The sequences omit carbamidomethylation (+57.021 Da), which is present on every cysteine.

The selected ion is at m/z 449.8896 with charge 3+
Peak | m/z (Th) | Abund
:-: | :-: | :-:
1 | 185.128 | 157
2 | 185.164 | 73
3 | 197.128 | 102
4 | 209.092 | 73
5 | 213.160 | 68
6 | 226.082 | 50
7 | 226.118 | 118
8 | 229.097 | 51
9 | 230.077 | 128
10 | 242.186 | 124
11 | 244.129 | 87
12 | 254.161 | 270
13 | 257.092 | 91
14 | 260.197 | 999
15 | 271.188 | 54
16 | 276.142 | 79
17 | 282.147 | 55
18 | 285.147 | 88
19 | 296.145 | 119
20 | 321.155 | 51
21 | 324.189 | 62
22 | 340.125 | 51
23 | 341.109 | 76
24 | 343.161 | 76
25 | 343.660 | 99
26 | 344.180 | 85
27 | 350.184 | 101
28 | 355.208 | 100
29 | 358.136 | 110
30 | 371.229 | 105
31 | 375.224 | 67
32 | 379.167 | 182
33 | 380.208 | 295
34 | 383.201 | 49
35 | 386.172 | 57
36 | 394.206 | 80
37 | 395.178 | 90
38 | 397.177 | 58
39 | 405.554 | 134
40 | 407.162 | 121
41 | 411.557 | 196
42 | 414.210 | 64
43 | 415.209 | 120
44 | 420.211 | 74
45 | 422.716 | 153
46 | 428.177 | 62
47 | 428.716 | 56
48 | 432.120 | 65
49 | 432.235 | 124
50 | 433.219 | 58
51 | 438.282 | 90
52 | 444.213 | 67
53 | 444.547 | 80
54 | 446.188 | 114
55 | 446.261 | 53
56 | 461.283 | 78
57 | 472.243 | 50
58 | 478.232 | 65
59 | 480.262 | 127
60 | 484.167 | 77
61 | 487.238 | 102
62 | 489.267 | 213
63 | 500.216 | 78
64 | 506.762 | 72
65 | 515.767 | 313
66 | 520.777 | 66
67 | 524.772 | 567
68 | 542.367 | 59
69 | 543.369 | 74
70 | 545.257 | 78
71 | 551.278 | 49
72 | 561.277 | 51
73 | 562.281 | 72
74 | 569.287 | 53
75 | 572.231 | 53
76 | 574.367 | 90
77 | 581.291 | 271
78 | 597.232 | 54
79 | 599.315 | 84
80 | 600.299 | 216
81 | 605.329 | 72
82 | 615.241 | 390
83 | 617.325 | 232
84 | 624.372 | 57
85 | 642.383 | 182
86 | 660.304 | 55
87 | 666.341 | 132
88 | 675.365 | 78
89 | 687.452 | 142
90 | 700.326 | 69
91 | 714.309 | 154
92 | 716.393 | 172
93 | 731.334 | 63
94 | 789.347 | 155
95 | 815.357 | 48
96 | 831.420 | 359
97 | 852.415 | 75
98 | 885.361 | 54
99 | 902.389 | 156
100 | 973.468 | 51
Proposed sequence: WSDKDVQNDIK (0.99)
Modified residues: none
Molecular formula: C58H90N16O21
Theoretical neutral mass: 1346.6466 Da
Error: +0.2 ppm
Share of listed intensity explained: 35%
Bonds covered: 8 of 10
Protein match: Endoplasmic reticulum chaperone BiP (CTHT_0044200, G0S916)
Protein positions: 114-124
Neutral mass: 1346.647 Da
Annotation: 260.20 is y2, 615.24 is b5-NH3, 831.42 is y7, 581.29 is y10²⁺, 617.33 is y5, 600.30 is y5-NH3, 489.27 is y4, 716.39 is y6, 714.31 is b6-NH3, 480.26 is y8²⁺, 242.19 is y2-H2O, 446.19 is internal-SDKD, 358.14 is internal-QND, 350.18 is y6-NH3²⁺, 599.32 is y5-H2O, 444.55 is precursor-NH3³⁺ isotope, 500.22 is b4-NH3, 343.16 is internal-DVQ, 444.21 is precursor-NH3³⁺, 375.22 is y3, 731.33 is b6, 472.24 is y4-NH3

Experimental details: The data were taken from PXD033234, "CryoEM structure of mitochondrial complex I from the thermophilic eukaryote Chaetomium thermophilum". Sample source (organism): Thermochaetoides thermophila. Sample conditions: material: purified mitochondrial complex I. Protease: trypsin. Mass spectrometer: Orbitrap Fusion Lumos. Fragmentation method: HCD.